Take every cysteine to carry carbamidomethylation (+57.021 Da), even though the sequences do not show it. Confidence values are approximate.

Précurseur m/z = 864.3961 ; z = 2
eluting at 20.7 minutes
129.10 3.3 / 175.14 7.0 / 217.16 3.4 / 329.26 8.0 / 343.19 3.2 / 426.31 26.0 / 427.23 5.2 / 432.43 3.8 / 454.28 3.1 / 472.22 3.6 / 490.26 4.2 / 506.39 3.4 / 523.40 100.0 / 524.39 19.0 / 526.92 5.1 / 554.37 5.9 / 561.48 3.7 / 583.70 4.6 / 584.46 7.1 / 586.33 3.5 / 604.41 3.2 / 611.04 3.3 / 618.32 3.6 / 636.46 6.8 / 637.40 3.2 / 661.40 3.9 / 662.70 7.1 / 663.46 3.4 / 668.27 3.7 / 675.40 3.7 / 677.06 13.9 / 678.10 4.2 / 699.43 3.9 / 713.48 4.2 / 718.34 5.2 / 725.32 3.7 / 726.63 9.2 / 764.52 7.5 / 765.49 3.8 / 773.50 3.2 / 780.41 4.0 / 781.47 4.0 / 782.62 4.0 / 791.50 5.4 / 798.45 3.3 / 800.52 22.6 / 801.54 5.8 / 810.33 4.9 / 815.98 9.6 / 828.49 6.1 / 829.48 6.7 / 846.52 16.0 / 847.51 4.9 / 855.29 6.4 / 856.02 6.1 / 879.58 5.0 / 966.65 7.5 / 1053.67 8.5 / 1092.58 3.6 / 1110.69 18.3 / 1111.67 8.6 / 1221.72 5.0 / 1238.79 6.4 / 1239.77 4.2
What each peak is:
mz,ion
175.14,y1
217.16,b2
329.26,y3
343.19,b4-H2O
426.31,y4
427.23,y4 iso1
472.22,b5-H2O
490.26,b5
506.39,y5-NH3
523.40,y5
524.39,y5 iso1
618.32,b6
636.46,y6
637.40,y6 iso1
675.40,b7
764.52,y7
765.49,y7 iso1
879.58,y8
966.65,y9
1053.67,y10
1110.69,y11
1111.67,y11 iso1
1221.72,y12-NH3
1238.79,y12
1239.77,y12 iso1
Putative peptide: TDSGEQGSSDQLPPPGR
Confidence: 0.99
Runners-up: none in contention
Modifications: none
Molecular formula: C69H110N22O30
Share of listed intensity explained: 55%
Bonds covered: 12 of 16
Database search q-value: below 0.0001
Taxon: Toxoplasma gondii
Neutral mass: 1726.778 Da
Order not fixed by the main ion series: T1-D2, S3-E5, P15-G16

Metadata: The sample was taken from Toxoplasma gondii. Proteins were cut into peptides with trypsin. MS instrument: Orbitrap Eclipse. Fragment masses are of low resolution, good to about 0.5 m/z.